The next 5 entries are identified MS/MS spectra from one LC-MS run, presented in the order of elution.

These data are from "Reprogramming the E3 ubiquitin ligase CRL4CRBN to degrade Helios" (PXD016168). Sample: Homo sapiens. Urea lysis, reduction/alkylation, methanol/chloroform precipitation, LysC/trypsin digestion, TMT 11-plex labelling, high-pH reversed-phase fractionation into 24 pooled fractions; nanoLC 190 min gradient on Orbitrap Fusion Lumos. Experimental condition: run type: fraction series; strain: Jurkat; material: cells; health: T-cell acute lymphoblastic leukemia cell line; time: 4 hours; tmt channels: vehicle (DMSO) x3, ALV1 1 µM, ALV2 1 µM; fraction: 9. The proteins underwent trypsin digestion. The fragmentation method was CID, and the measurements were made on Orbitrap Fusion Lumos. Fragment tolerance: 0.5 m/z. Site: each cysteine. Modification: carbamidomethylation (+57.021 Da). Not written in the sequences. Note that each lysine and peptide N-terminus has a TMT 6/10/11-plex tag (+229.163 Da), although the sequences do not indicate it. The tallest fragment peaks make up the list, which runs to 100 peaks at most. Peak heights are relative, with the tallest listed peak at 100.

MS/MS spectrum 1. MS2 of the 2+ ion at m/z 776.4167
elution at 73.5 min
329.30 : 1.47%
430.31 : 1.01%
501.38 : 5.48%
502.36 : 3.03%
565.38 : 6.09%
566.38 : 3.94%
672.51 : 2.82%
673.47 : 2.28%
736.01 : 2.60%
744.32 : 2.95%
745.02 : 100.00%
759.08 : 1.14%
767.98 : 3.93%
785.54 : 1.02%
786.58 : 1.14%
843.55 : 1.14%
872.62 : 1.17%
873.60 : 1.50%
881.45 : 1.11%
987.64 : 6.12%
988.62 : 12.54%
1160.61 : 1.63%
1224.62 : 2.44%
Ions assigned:
| m/z | ion |
|---|---|
| 565.38 | y5 |
| 329.30 | b1 |
| 672.51 | b4 |
| 785.54 | b5 |
| 872.62 | b6 |
| 987.64 | b7 |
Proposed peptides:
1) VTLELSN[Deamidated]GSM[Oxidation]VR (0.85)
Mods: deamidation on N7 and oxidation on M10; Formula: C62[13C]4H115N16[15N]O23S

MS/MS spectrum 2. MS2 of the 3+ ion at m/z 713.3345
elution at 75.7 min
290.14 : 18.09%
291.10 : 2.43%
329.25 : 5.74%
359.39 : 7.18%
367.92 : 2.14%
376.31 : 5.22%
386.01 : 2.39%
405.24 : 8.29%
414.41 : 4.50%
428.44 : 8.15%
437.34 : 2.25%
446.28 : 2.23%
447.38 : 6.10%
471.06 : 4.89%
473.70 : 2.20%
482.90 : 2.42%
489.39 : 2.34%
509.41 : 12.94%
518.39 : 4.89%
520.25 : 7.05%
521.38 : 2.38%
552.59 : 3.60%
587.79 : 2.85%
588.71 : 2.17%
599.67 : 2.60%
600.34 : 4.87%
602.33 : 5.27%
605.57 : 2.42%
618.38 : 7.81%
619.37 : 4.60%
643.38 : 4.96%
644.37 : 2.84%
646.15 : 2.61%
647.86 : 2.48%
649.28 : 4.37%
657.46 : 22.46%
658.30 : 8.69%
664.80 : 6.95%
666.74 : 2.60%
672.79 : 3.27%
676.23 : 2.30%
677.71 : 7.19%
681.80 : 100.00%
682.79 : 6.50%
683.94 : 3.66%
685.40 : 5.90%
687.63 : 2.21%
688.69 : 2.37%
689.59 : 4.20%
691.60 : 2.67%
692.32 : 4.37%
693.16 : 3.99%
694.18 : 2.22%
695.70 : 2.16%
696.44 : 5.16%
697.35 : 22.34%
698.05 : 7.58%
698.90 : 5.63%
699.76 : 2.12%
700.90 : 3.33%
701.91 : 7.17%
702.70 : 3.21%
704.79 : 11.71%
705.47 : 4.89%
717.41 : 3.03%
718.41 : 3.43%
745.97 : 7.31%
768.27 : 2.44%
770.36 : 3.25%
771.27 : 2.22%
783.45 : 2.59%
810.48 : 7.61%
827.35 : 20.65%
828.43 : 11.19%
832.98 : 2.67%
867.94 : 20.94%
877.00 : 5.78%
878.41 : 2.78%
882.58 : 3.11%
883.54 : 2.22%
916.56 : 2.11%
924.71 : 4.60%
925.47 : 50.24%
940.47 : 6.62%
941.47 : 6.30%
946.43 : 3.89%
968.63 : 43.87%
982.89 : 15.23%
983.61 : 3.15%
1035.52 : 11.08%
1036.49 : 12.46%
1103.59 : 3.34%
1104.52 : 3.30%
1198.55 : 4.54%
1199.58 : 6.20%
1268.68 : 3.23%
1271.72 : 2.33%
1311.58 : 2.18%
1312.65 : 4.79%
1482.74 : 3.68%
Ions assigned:
| m/z | ion |
|---|---|
| 290.14 | y2 |
| 405.24 | y3 |
| 520.25 | y4 |
| 657.46 | y5 |
| 770.36 | y6 |
| 827.35 | y7 |
| 940.47 | y8 |
| 1103.59 | y9 |
| 587.79 | y10(2+) |
| 329.25 | b1 |
| 489.39 | b2 |
| 618.38 | b3 |
| 717.41 | b4 |
| 1035.52 | b7 |
| 1198.55 | b8 |
| 1311.58 | b9 |
| 982.89 | b15(2+) |
| 946.43 | b6-H2O |
| 521.38 | y4 M+1 |
| 658.30 | y5 M+1 |
| 828.43 | y7 M+1 |
Proposed peptides:
1) VCEVCSAYLGLHDN[Deamidated]DR (0.98)
Mods: deamidation on N14; Formula: C86[13C]4H141N24[15N]O31S2

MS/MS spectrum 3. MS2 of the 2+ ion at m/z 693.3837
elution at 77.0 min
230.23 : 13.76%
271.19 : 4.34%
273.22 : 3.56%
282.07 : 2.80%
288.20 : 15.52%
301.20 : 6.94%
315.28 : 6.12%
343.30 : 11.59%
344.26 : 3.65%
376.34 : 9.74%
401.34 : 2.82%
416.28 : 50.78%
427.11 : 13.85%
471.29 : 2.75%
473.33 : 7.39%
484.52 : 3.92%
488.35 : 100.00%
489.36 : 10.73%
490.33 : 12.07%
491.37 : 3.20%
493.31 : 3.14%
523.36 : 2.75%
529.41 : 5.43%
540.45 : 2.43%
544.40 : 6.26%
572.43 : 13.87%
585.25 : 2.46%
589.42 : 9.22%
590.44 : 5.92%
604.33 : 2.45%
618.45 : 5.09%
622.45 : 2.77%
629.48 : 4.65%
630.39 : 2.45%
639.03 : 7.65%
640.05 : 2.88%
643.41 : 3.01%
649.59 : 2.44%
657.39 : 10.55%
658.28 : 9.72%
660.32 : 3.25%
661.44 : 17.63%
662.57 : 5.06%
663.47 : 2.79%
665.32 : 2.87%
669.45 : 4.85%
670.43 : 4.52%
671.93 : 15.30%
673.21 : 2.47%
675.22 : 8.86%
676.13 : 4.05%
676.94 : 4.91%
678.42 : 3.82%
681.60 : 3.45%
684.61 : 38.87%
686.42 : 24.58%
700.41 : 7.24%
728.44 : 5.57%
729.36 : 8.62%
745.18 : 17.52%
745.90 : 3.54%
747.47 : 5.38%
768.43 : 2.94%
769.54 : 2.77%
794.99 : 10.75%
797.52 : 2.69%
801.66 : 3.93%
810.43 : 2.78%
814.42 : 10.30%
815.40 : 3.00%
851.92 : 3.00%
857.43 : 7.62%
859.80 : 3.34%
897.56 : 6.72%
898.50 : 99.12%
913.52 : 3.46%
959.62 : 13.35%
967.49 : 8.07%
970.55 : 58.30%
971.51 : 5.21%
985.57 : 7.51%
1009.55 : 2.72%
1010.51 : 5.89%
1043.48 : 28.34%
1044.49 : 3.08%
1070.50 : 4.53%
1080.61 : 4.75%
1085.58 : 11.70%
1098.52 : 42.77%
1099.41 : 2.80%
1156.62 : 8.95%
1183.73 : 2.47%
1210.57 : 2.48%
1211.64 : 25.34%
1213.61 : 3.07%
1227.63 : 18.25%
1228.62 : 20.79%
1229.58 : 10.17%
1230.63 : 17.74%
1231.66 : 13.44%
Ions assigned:
| m/z | ion |
|---|---|
| 288.20 | y2 |
| 401.34 | y3 |
| 488.35 | y4 |
| 700.41 | y6 |
| 814.42 | y7 |
| 913.52 | y8 |
| 970.55 | y9 |
| 1085.58 | y10 |
| 301.20 | b1 |
| 416.28 | b2 |
| 473.33 | b3 |
| 572.43 | b4 |
| 686.42 | b5 |
| 898.50 | b7 |
| 985.57 | b8 |
| 1098.52 | b9 |
| 1211.64 | b10 |
| 271.19 | y2-NH3 |
| 471.29 | y4-NH3 |
| 797.52 | y7-NH3 |
| 669.45 | b5-NH3 |
| 967.49 | b8-H2O |
| 1080.61 | b9-H2O |
| 273.22 | a1 |
| 544.40 | a4 |
| 684.61 | parent-H2O(2+) |
| 489.36 | y4 M+1 |
| 815.40 | y7 M+1 |
| 971.51 | y9 M+1 |
| 1099.41 | b9 M+1 |
Proposed peptides:
1) AN[Deamidated]GVNPDSLLR (0.99)
Mods: deamidation on N2; Formula: C56[13C]4H101N16[15N]O20

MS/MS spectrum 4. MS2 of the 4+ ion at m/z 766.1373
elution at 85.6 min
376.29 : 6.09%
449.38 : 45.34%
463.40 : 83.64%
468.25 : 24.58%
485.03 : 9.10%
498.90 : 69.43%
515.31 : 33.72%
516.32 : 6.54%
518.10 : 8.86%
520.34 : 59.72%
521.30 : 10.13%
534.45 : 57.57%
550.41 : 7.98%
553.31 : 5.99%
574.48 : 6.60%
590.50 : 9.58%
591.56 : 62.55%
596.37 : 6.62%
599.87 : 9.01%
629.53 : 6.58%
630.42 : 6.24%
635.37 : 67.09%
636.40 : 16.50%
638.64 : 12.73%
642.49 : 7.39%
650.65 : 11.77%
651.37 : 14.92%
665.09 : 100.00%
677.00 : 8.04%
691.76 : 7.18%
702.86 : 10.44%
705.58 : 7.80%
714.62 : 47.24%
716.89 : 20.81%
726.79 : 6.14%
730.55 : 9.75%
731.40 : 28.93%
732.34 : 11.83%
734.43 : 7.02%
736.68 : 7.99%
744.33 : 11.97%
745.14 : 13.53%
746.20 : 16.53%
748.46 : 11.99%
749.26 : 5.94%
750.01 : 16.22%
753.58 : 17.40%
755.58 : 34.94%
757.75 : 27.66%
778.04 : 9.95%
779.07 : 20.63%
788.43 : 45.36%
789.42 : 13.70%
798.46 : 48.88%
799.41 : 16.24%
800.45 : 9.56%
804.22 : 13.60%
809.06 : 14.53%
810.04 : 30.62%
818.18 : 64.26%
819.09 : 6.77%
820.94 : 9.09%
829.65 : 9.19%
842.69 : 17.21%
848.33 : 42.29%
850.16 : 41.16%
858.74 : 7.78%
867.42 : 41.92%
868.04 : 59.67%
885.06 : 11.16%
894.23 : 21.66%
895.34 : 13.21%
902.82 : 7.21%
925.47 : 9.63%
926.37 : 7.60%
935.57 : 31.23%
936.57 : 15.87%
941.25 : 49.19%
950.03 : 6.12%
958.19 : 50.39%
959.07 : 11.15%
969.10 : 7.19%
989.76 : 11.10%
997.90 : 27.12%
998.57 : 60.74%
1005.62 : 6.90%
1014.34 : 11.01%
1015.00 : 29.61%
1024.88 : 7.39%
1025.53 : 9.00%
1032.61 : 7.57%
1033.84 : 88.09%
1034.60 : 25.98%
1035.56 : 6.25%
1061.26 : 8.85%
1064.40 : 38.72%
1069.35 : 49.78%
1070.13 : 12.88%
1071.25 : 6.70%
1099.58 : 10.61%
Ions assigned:
| m/z | ion |
|---|---|
| 376.29 | y1 |
| 463.40 | y2 |
| 520.34 | y3 |
| 635.37 | y4 |
| 798.46 | y5 |
| 935.57 | y6 |
| 468.25 | y6(2+) |
| 1034.60 | y7 |
| 702.86 | y10(2+) |
| 753.58 | y11(2+) |
| 818.18 | y12(2+) |
| 941.25 | y14(2+) |
| 1033.84 | y16(2+) |
| 1069.35 | y17(2+) |
| 515.31 | b3 |
| 731.40 | b5 |
| 788.43 | b6 |
| 925.47 | b7 |
| 498.90 | b8(2+) |
| 534.45 | b9(2+) |
| 591.56 | b10(2+) |
| 665.09 | b11(2+) |
| 714.62 | b12(2+) |
| 779.07 | b13(2+) |
| 829.65 | b14(2+) |
| 894.23 | b15(2+) |
| 958.19 | b16(2+) |
| 1015.00 | b17(2+) |
| 1064.40 | b18(2+) |
| 755.58 | b19(3+) |
| 810.04 | b20(3+) |
| 848.33 | b21(3+) |
| 885.06 | b15-H2O(2+) |
| 1005.62 | b17-H2O(2+) |
| 867.42 | y13(2+) or b22(3+) |
| 516.32 | b3 M+1 |
| 521.30 | y3 M+1 |
| 636.40 | y4 M+1 |
| 732.34 | b5 M+1 |
| 789.42 | b6 M+1 |
| 799.41 | y5 M+1 |
| 936.57 | y6 M+1 |
| 1035.56 | y7 M+1 |
Proposed peptides:
1) GIDSEGHAANFVETEQIVHYN[Deamidated]GSK (0.98)
Mods: deamidation on N21; Formula: C128[13C]8H207N33[15N]2O45

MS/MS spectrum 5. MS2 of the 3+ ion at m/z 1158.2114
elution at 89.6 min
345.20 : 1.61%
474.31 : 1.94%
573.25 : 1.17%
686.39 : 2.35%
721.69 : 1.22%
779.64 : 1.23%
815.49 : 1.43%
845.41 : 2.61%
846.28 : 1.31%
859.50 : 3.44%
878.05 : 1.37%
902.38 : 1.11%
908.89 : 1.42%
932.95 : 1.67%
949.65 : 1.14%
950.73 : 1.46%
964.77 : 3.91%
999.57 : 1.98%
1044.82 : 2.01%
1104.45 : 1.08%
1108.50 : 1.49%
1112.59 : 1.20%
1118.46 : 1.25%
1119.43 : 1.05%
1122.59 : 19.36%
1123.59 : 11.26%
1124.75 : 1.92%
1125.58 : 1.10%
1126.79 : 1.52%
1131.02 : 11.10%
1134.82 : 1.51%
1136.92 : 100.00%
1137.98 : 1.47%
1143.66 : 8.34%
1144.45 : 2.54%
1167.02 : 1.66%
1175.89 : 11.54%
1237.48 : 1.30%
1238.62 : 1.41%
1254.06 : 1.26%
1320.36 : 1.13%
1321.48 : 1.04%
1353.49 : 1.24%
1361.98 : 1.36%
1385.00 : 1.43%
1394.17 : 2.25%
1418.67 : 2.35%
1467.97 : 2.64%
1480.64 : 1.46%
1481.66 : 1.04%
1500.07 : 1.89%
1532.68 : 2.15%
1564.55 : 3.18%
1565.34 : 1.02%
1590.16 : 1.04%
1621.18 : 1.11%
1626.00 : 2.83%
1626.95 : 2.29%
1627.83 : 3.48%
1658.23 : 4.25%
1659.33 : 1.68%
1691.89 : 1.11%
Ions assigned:
| m/z | ion |
|---|---|
| 1122.59 | y10 |
| 1564.55 | y29(2+) |
| 859.50 | b15(2+) |
| 964.77 | b17(2+) |
| 1044.82 | b18(2+) |
| 1175.89 | b20(2+) |
| 1123.59 | y10 M+1 |
Proposed peptides:
1) DEGATGLRPSGTVSCPICM[Oxidation]DGYSEIVQNGR with an M+1 precursor (0.99)
Mods: oxidation on M19; Formula: C139[13C]4H232N41[15N]O52S3